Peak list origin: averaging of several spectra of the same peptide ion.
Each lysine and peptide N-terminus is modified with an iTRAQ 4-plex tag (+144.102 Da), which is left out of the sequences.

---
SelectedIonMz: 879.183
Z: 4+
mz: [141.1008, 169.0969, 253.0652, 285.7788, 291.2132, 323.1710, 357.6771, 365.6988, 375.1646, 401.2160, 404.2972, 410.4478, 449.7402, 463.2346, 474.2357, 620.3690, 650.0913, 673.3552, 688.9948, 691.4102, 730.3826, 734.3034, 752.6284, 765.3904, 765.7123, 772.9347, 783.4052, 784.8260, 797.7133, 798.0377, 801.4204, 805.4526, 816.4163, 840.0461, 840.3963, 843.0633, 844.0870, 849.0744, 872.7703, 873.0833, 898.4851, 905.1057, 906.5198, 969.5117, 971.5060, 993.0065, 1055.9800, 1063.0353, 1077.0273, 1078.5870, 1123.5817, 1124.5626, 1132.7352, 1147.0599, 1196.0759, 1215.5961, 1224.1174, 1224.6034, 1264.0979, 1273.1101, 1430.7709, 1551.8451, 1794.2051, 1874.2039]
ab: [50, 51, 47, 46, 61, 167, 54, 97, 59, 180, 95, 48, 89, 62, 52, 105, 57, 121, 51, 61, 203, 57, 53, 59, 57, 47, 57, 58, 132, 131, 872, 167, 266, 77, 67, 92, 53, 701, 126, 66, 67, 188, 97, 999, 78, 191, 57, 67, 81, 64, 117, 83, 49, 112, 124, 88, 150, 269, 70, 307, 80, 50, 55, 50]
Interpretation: ASQLEGAPAPGPAAS(+79.97)PQTLDHSGATATGGASELK (confidence 95%)
PTMs: phosphorylation on S15
Molecular formula: C140[13C]6H238N41[15N]2O55P
Matched intensity: 73%
Backbone bonds with an ion: 16 of 33
From protein: Hepatocyte nuclear factor 3-alpha (Foxa1, P35582)
Residues: 313-346
Residues the ladder does not order: A1-E5, P12-S15, P16-D20, H21-A24, T25-A26, S31-E32
Identified fragments: 969.5117 -> b9; 801.4204 -> b7; 849.0744 -> y25(3+); 1273.1101 -> y25(2+); 1224.6034 -> y24(2+); 730.3826 -> b6; 993.0065 -> y19(2+); 905.1057 -> y27(3+); 323.1710 -> PAPG internal; 805.4526 -> y7; 1224.1174 -> y25-H3PO4(2+); 797.7133 -> y23(3+); 798.0377 -> y23(3+) iso1; 872.7703 -> y26(3+); 1196.0759 -> y23(2+); 673.3552 -> b5; 1123.5817 -> b11; 1147.0599 -> y23-H3PO4(2+); 620.3690 -> y4; 906.5198 -> y8; 404.2972 -> y2; 1215.5961 -> y24-H2O(2+); 1430.7709 -> y14; 1264.0979 -> y25-H2O(2+); 1063.0353 -> y21-H3PO4(2+); 898.4851 -> b8; 1078.5870 -> y10; 291.2132 -> y1; 691.4102 -> y5; 783.4052 -> b7-H2O; 169.0969 -> AP internal; 141.1008 -> AP-CO internal

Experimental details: Sample: Mus musculus. Frag. method: HCD.